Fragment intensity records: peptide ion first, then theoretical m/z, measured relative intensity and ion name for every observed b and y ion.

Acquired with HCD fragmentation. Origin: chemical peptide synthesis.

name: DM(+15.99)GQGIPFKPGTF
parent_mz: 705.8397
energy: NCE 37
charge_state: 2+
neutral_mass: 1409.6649
masses: [166.086, 263.070, 267.134, 320.091, 324.155, 397.216, 421.208, 448.150, 505.171, 549.303, 618.255, 696.372, 793.424, 906.508, 963.530, 1148.610]
heights: [0.13, 0.51, 0.20, 0.19, 0.05, 0.03, 1.00, 0.08, 0.19, 0.36, 0.03, 0.04, 0.52, 0.02, 0.03, 0.03]
annotation: ["y1", "b2", "y2", "b3", "y3", "y7^2", "y4", "b4", "b5", "y5", "b6", "y6", "y7", "y8", "y9", "y11"]

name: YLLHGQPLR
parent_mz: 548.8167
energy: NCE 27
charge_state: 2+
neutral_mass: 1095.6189
masses: [175.119, 277.155, 354.201, 385.256, 410.743, 467.285, 570.336, 707.395, 712.378, 820.479]
heights: [0.51, 0.56, 1.00, 0.21, 0.86, 0.25, 0.94, 0.85, 0.15, 0.58]
annotation: ["y1", "b2", "y6^2", "y3", "y7^2", "y8^2", "y5", "y6", "b6", "y7"]

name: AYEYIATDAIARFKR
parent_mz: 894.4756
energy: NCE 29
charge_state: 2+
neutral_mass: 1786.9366
masses: [175.119, 235.108, 303.214, 364.150, 431.275, 450.282, 488.788, 527.214, 574.830, 631.372, 640.298, 712.904, 777.425, 858.957, 861.542, 927.409, 1077.616, 1148.653, 1613.832]
heights: [1.00, 0.25, 0.05, 0.39, 0.92, 0.07, 0.08, 0.28, 0.08, 0.10, 0.17, 0.40, 0.08, 0.08, 0.58, 0.14, 0.07, 0.11, 0.35]
annotation: ["y1", "b2", "y2", "b3", "y7^2", "y3", "y8^2", "b4", "y10^2", "y11^2", "b5", "y12^2", "y13^2", "y14^2", "y7", "b8", "y9", "y10", "b14"]

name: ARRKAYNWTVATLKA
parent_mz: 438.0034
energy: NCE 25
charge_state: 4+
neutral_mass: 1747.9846
masses: [192.627, 216.644, 218.150, 252.163, 301.697, 331.234, 349.526, 383.209, 384.247, 416.232, 430.746, 432.282, 502.282, 503.319, 511.288, 523.786, 574.310, 602.387, 623.844, 659.362, 703.435]
heights: [0.01, 0.03, 0.28, 0.08, 0.04, 0.18, 0.12, 0.16, 0.02, 0.03, 0.26, 0.37, 0.02, 1.00, 0.02, 0.37, 0.68, 0.50, 0.35, 0.08, 0.05]
annotation: ["b3^2", "y4^2", "y2", "y5^2", "y6^2", "y3", "b8^3", "b9^3", "b3", "b10^3", "b7^2", "y4", "y9^2", "y5", "b13^3", "b8^2", "b9^2", "y6", "b10^2", "b11^2", "y7"]

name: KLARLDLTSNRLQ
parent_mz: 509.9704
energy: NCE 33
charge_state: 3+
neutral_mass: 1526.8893
masses: [147.076, 235.166, 242.186, 260.160, 291.708, 309.172, 313.223, 349.221, 359.696, 405.763, 416.262, 499.803, 530.305, 556.825, 582.409, 608.344, 617.337, 634.875, 643.862, 697.436, 700.404, 718.384, 810.520, 831.468, 946.495, 1059.579]
heights: [0.14, 0.01, 0.01, 0.01, 0.01, 0.01, 0.01, 0.10, 0.01, 0.03, 0.04, 0.01, 0.07, 0.01, 0.01, 0.02, 0.20, 0.03, 0.54, 0.03, 1.00, 0.12, 0.01, 0.07, 0.01, 0.01]
annotation: ["y1", "b4^2", "b2", "y2", "b5^2", "y5^2", "b3", "b6^2", "y6^2", "b7^2", "y3", "b9^2", "y4", "b10^2", "b5", "y10^2", "y5", "b11^2", "y11^2", "b6", "y12^2", "y6", "b7", "y7", "y8", "y9"]

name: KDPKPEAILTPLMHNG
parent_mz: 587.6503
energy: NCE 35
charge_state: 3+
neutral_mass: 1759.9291
masses: [190.082, 244.129, 283.668, 286.136, 327.141, 334.663, 341.182, 348.190, 383.708, 385.187, 458.182, 469.277, 496.792, 547.316, 571.266, 595.843, 646.837, 668.318, 695.372, 759.411, 766.409, 769.366, 816.924, 879.493, 882.450, 992.578, 1066.571, 1093.625, 1292.667]
heights: [0.13, 0.44, 0.01, 0.04, 1.00, 0.69, 0.10, 0.05, 0.33, 0.10, 0.34, 0.12, 0.06, 0.03, 0.12, 0.03, 0.03, 0.78, 0.04, 0.03, 0.18, 0.25, 0.02, 0.21, 0.11, 0.06, 0.01, 0.04, 0.02]
annotation: ["y2", "b2", "b5^2", "y5^2", "y3", "y6^2", "b3", "b6^2", "b7^2", "y7^2", "y4", "b4", "b9^2", "b10^2", "y5", "b11^2", "y12^2", "y6", "b6", "y14^2", "b7", "y7", "y15^2", "b8", "y8", "b9", "y10", "b10", "y12"]